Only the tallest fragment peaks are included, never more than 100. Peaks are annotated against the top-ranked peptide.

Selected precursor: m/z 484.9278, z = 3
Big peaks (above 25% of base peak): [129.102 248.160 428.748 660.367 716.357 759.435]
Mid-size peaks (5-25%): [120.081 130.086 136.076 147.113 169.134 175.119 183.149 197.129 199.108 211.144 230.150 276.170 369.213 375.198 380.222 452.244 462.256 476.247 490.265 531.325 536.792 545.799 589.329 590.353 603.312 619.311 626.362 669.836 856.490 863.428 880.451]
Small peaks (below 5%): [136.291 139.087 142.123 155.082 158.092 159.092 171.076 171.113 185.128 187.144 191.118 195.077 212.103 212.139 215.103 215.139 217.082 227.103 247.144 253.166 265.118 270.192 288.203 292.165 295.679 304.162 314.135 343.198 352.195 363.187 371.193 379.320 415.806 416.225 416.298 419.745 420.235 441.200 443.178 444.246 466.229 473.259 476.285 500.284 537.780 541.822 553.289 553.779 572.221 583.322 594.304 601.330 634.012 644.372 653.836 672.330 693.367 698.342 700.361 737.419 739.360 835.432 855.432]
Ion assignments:
- imm(F), 120.081
- y1-H2O, 129.102
- y1-NH3, 130.086
- y1, 147.113
- b3-H2O²⁺, 191.118
- y2-H2O, 230.150
- y2, 248.160
- b2-NH3, 253.166
- b2, 270.192
- b5-H2O²⁺, 292.165
- y5²⁺, 295.679
- internal KVD, 343.198
- y3, 363.187
- y6²⁺, 369.213
- y4-H2O, 444.246
- y4, 462.256
- internal DFKV, 490.265
- b4, 500.284
- b9-H2O²⁺, 536.792
- b9²⁺, 545.799
- b5-H2O, 583.322
- y5, 590.353
- b10-H2O²⁺, 594.304
- b5, 601.330
- b10²⁺, 603.312
- b11²⁺, 653.836
- b6-H2O, 698.342
- b6, 716.357
- y6, 737.419
- a7, 835.432
- b7, 863.428
Candidates: {"IRETTDFKVDTK": 0.99}
Calculated monoisotopic mass: 1451.7620 Da | Precursor mass error: -0.3 ppm | Matched intensity: 44% | Backbone bonds with an ion: 9 of 11 | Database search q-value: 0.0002 | Source protein: Filamin-B (FLNB, O75369) | Position in protein: 469-480 | Precursor neutral mass: 1451.762 Da | Order not shown by the fragments: I1-R2, E3-T4

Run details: This sample is of Homo sapiens origin. Sample details: strain: LX-2; material: hepatic stellate cell lysate (in vitro labeling); comparison: 10 µM DP-PT probe versus no-probe control. The protease here was trypsin. Instrument: Q Exactive, HCD.